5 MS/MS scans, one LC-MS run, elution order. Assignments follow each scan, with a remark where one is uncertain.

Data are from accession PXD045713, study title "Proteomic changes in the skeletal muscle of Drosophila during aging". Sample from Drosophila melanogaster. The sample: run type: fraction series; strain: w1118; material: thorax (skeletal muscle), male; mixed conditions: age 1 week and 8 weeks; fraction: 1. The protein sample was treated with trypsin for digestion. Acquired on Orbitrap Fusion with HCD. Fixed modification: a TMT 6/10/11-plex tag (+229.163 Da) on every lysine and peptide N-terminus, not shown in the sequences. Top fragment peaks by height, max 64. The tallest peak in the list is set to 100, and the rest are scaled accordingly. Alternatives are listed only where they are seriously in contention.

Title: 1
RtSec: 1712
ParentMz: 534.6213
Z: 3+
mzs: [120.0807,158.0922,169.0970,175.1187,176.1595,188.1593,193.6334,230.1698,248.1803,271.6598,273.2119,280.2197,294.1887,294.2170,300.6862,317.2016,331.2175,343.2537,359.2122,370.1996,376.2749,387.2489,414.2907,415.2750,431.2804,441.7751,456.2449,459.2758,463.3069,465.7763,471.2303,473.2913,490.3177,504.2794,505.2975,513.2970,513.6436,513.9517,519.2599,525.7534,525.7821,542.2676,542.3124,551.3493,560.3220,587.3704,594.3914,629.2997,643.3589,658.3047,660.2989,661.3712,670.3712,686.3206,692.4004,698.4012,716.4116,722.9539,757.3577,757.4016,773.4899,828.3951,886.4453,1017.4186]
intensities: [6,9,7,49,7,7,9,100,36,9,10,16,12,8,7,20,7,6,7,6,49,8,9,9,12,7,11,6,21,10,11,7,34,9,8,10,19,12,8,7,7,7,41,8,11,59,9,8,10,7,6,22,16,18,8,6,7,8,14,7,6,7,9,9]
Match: SPQQSEEPNK (high, 99%)
Error: -2.6 ppm; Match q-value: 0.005
Marked peaks: 230.1698 cleaved tag, 294.1887 y3 2+, 317.2016 b1, 376.2749 y1, 473.2913 y2-NH3, 490.3177 y2, 542.3124 b3, 587.3704 y3, 670.3712 b4, 698.4012 y4-H2O, 716.4116 y4, 757.4016 b5, 886.4453 b6

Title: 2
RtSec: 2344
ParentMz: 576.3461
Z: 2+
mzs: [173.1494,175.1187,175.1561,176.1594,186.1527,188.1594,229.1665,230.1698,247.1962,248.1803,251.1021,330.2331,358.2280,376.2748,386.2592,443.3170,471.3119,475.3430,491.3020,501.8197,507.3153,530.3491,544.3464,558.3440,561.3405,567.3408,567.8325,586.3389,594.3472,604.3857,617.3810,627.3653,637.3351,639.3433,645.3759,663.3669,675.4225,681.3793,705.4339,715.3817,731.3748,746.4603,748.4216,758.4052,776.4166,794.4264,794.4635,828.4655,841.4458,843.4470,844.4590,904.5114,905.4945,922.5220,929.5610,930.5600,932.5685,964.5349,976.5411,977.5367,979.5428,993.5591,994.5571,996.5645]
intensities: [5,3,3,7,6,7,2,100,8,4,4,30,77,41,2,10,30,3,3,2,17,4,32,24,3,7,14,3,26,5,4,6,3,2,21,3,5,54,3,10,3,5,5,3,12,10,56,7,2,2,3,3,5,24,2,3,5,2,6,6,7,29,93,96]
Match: unknown

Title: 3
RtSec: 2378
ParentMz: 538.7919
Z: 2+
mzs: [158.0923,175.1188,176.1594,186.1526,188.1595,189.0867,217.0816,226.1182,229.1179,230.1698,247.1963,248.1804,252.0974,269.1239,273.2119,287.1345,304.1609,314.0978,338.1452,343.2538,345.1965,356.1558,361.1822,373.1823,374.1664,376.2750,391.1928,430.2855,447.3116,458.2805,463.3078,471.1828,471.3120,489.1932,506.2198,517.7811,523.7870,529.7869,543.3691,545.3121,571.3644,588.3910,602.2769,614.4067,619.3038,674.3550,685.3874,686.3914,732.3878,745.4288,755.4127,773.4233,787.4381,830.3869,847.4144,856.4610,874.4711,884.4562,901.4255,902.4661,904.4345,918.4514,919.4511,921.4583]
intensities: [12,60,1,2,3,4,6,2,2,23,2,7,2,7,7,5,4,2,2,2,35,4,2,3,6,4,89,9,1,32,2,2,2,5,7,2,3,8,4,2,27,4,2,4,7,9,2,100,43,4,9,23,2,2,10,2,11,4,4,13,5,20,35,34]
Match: DLLDSER (fairly high, 95%)
Error: -1.9 ppm; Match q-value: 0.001; Source protein: Rho-type guanine nucleotide exchange factor, isoform F (RtGEF, A8DZ19)
Marked peaks: 158.0923 y1-NH3, 175.1188 y1, 189.0867 internal SE-CO, 217.0816 internal SE, 229.1179 internal LD, 230.1698 cleaved tag, 287.1345 y2-NH3, 304.1609 y2, 345.1965 b1, 373.1823 y3-H2O, 374.1664 y3-NH3, 391.1928 y3, 430.2855 a2, 458.2805 b2, 489.1932 y4-NH3, 506.2198 y4, 529.7869 parent-H2O 2+, 543.3691 a3, 571.3644 b3, 602.2769 y5-NH3, 619.3038 y5, 686.3914 b4, 732.3878 y6, 745.4288 a5, 755.4127 b5-H2O, 773.4233 b5, 874.4711 a6, 884.4562 b6-H2O, 902.4661 b6

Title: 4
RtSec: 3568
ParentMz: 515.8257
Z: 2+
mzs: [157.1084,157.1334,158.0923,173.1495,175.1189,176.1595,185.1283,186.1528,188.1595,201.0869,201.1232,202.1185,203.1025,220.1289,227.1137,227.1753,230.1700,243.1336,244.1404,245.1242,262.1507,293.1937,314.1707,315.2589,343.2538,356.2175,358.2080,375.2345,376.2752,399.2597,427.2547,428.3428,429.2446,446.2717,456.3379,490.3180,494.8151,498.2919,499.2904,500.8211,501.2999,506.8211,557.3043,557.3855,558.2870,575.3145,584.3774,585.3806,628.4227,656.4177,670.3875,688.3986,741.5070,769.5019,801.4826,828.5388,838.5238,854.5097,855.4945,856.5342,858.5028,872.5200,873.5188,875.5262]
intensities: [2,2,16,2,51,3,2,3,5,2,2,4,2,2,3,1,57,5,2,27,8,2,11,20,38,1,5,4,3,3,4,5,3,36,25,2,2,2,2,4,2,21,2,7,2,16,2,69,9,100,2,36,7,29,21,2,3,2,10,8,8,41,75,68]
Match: LIEAISR (medium, 70%); or LLEALSR (very low, 25%)
I/L variants: identical fragment masses.
Marked peaks (top candidate): 157.1084 y1-H2O, 157.1334 internal AI-CO, 158.0923 y1-NH3, 175.1189 y1, 185.1283 internal AI, 201.0869 internal EA, 201.1232 internal IS, 230.1700 cleaved tag, 243.1336 internal IE, 244.1404 y2-H2O, 245.1242 y2-NH3, 262.1507 y2, 314.1707 internal IEA, 315.2589 a1, 343.2538 b1, 358.2080 y3-NH3, 375.2345 y3, 427.2547 internal IEAI, 428.3428 a2, 429.2446 y4-NH3, 446.2717 y4, 456.3379 b2, 506.8211 parent-H2O 2+, 557.3043 y5-H2O, 557.3855 a3, 558.2870 y5-NH3, 575.3145 y5, 585.3806 b3, 628.4227 a4, 656.4177 b4, 670.3875 y6-H2O, 688.3986 y6, 741.5070 a5, 769.5019 b5, 828.5388 a6, 838.5238 b6-H2O, 856.5342 b6

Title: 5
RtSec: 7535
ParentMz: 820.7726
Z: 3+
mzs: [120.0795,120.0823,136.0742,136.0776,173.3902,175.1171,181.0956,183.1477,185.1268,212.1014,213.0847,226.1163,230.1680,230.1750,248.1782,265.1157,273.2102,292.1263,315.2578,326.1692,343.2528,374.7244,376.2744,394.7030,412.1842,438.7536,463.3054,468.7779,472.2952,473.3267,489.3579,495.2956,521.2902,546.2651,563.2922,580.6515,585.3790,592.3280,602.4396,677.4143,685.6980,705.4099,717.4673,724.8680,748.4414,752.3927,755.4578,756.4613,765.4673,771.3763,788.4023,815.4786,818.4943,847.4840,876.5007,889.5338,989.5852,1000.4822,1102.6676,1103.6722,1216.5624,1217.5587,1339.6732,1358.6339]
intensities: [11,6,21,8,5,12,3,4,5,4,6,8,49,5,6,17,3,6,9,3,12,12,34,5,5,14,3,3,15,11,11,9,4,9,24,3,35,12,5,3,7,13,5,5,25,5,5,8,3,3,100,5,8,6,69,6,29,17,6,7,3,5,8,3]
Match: LELYQILAASEPDPQPYQR (high, 99%)
Error: +2.5 ppm; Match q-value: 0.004; Source protein: IA-2 protein tyrosine phosphatase, isoform C (IA-2, Q9VPV8)
Marked peaks: 136.0742 imm Y, 175.1171 y1, 185.1268 internal LA, 213.0847 internal PD, 226.1163 internal PQ, 230.1680 cleaved tag, 292.1263 internal YQ, 315.2578 a1, 343.2528 b1, 394.7030 y6 2+, 472.2952 b2, 546.2651 y4-NH3, 563.2922 y4, 585.3790 b3, 748.4414 b4, 771.3763 y6-NH3, 788.4023 y6, 876.5007 b5, 989.5852 b6, 1000.4822 y8, 1102.6676 b7, 1103.6722 b7 isotope, 1216.5624 y10, 1358.6339 y12